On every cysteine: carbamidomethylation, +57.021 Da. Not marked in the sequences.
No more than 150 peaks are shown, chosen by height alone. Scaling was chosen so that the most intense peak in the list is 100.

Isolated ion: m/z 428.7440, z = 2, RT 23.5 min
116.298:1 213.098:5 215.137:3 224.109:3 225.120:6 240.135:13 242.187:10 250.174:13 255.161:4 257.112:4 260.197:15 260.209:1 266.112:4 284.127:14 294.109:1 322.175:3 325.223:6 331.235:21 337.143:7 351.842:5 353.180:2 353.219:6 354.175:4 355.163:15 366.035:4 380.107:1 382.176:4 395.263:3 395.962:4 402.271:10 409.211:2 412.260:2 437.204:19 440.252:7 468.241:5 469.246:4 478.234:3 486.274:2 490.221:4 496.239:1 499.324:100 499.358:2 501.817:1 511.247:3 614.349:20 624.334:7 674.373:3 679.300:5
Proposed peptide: ELDPAALK - almost certain
PTMs: none
Molecular formula: C38H65N9O13
Calculated mass: 855.4702 Da
Precursor mass error: +3.8 ppm
Share of listed intensity explained: 61%
Backbone bonds with an ion: 5 of 7
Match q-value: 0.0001
Taxon: Brucella abortus
Observed mass: 855.473 Da
Labelled peaks:
215.137: a_2
240.135: int(PAA)
242.187: y_2-H2O
260.197: y_2
331.235: y_3
353.219: int(PAAL)
355.163: int(DPAA)
402.271: y_4
437.204: b_4-H2O
499.324: y_5
614.349: y_6

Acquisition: Taxon: Brucella abortus. For digestion, trypsin was used. These spectra were measured on timsTOF Pro.